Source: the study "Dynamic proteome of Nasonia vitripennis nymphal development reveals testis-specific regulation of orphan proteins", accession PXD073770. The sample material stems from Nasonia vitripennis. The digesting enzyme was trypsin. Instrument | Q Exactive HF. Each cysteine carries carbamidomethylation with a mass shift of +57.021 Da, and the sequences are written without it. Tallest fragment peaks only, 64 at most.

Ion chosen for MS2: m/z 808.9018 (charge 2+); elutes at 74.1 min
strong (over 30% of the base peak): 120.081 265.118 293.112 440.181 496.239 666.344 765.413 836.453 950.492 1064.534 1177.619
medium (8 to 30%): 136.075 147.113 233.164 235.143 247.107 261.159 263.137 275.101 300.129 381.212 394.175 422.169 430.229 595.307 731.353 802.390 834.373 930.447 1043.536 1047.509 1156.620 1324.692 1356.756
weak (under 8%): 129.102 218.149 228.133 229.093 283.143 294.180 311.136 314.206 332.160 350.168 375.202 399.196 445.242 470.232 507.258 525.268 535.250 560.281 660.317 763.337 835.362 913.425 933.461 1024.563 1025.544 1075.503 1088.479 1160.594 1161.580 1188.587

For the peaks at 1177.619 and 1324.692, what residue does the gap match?
Taking the difference yields 147.073, in agreement with phenylalanine (F), residue mass 147.068.

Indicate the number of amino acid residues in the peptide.
14 amino acid residues.

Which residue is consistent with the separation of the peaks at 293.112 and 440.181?
Measured gap 147.069 versus residue mass 147.068: a match to phenylalanine (F).

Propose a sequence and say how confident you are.
EYFINNAVAVDSFK
Reliability: very high, 99%

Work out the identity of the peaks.
y10 1064.53
immonium F 120.08
b2 293.11
a2 265.12
y6 666.34
y7 765.41
y11 1177.62
y9 950.49
y4 496.24
b3 440.18
y8 836.45
internal-FI-CO 233.16
immonium Y 136.08
b3-H2O 422.17
y3 381.21
y5 595.31
y12 1324.69
y10-NH3 1047.51
b2-H2O 275.10
internal-NNA 300.13
internal-FI 261.16
b7-H2O 834.37
y1 147.11
internal-NN 229.09
y2 294.18
internal-NNAV 399.20
y1-H2O 129.10
b7-NH3 835.36
internal-FIN 375.20
b4-H2O 535.25
internal-YF-CO 283.14
internal-YF 311.14
y11-NH3 1160.59
b6-H2O 763.34
internal-IN 228.13

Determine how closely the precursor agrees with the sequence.
Taking 808.9014 as the calculated m/z, the error equals +0.5 ppm.

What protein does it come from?
Uncharacterized protein (100118531, A0A7M6UVR8), residues 479 to 492 (not unique: other genes encoding it, 1).

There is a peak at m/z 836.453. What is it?
The peak at m/z 836.453 is the ion y8, which here means the last 8 residues (AVAVDSFK), charge 1+.